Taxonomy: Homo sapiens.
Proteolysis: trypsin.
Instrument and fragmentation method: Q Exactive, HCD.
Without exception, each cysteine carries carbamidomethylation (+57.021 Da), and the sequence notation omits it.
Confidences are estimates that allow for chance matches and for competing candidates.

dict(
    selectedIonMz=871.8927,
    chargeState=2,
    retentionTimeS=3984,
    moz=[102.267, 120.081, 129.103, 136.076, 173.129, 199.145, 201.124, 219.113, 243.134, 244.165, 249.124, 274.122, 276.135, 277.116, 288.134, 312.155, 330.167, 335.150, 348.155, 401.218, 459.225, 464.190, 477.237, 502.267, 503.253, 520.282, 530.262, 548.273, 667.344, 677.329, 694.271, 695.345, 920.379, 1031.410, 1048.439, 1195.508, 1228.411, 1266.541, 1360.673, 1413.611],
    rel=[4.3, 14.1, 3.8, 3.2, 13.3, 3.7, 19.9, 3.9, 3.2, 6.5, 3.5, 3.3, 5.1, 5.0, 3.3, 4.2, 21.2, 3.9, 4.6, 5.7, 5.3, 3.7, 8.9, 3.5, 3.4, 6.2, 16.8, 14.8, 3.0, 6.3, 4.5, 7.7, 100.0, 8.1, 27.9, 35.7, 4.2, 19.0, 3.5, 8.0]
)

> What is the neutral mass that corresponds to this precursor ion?
1741.771 Da, obtained as 2 × (m/z − 1.00728).

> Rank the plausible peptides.
SLEFAFQPETEECR
Probability: 99%

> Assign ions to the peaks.
immonium F (120.081), a2 (173.129), b2 (201.124), int FA (219.113), int LE (243.134), int EF-CO (249.124), int FQ (276.135), int EF (277.116), b3-H2O (312.155), b3 (330.167), y2 (335.150), int EFA (348.155), b4-H2O (459.225), y3 (464.190), b4 (477.237), b5-H2O (530.262), b5 (548.273), a6 (667.344), b6-H2O (677.329), b6 (695.345), y7 (920.379), y8-NH3 (1031.410), y8 (1048.439), y9 (1195.508), y10 (1266.541), y11 (1413.611)

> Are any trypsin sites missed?
None were missed.